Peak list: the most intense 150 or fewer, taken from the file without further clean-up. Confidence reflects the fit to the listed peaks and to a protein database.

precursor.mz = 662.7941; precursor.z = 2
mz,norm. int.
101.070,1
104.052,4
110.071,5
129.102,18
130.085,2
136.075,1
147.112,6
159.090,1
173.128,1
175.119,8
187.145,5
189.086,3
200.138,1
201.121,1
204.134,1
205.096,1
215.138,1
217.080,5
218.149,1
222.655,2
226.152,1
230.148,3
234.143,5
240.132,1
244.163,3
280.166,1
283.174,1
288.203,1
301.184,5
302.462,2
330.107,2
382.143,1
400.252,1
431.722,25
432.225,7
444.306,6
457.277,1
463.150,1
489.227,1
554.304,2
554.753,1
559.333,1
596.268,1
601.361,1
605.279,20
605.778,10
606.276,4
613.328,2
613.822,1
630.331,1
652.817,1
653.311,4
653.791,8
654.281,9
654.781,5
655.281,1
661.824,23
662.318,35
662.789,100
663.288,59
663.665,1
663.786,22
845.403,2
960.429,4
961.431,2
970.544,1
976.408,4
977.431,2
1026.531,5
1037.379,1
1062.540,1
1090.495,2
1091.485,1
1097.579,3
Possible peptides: {"DTMDSSEDRIR": 0.99}
Mods: none
Calculated mass: 1323.5725 Da
Precursor mass error: +0.9 ppm
Matched intensity: 66%
Bond coverage: 8 of 10
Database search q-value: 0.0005
Protein match: Agenet-like domain-containing protein (100121281, A0A7M7HC41)
Protein's organism: Nasonia vitripennis
Peak assignments: 175.119: y1, 288.203: y2, 444.306: y3, 559.333: y4, 431.722: y7^2, 489.227: y8^2, 554.753: y9^2, 605.279: y10^2, 217.080: b2, 463.150: b4, 1037.379: b9, 845.403: y7-17, 960.429: y8-17, 1090.495: y9-18, 1091.485: y9-17, 596.268: y10-18^2, 330.107: b3-18, 189.086: a2, 653.791: parent-18^2, 654.281: parent-17^2, 662.789: parent^2, 104.052: imm M, 432.225: y7^2+i, 605.778: y10^2+i, 606.276: y10^2+2i, 654.781: parent-17^2+i, 655.281: parent-17^2+2i, 663.288: parent^2+i, 663.786: parent^2+2i, 961.431: y8-17+i

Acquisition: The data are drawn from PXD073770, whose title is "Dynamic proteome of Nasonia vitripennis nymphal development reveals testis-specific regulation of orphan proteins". The sample was sourced from Nasonia vitripennis. Enzymatic digestion was performed using trypsin. Acquisition instrument: Q Exactive HF.